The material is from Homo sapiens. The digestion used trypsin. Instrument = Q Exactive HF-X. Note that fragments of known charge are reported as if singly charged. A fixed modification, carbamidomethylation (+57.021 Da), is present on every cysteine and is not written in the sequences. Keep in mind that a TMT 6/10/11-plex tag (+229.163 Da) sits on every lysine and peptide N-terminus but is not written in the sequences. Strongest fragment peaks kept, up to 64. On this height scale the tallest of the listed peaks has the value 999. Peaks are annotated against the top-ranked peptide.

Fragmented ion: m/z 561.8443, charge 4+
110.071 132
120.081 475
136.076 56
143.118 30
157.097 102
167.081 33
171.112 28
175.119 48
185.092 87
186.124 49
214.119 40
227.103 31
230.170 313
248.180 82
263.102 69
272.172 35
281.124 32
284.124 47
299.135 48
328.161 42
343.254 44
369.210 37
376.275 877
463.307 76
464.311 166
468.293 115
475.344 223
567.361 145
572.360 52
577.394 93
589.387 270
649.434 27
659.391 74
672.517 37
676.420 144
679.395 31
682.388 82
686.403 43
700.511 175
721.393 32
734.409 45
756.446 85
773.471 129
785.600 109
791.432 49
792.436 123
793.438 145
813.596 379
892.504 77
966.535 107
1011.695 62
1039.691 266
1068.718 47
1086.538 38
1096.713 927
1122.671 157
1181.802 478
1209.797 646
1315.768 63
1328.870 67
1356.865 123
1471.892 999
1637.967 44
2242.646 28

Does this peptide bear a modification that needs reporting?
No.

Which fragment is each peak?
m/z 376.275: y1 +K
m/z 475.344: y2 +V
m/z 589.387: y3 +N
m/z 676.420: y4 +S
m/z 773.471: y5 +P
m/z 343.254: b1 +L
m/z 700.511: b2 +K
m/z 813.596: b3 +I
m/z 1039.691: b5 +PE
m/z 1096.713: b6 +G
m/z 1209.797: b7 +L
m/z 1356.865: b8 +F
m/z 1471.892: b9 +D
m/z 572.360: y3-NH3
m/z 659.391: y4-NH3
m/z 756.446: y5-NH3
m/z 1637.967: b11-H2O
m/z 672.517: a2
m/z 785.600: a3
m/z 1011.695: a5
m/z 1068.718: a6
m/z 1181.802: a7
m/z 1328.870: a8
m/z 143.118: int(GL-CO)
m/z 157.097: int(PS-CO)
m/z 167.081: int(PS-H2O)
m/z 171.112: int(GL)
m/z 185.092: int(PS)
m/z 186.124: int(NV-CO)
m/z 214.119: int(NV)
m/z 227.103: int(PE)
m/z 263.102: int(FD)
m/z 281.124: int(PSN-H2O)
m/z 284.124: int(PEG)
m/z 299.135: int(PSN)
m/z 120.081: immonium F
m/z 230.170: tag ion

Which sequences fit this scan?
{"LKIPEGLFDPSNVK": "99%"}

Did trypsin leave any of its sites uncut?
Missed cleavage count: 1; located after K2.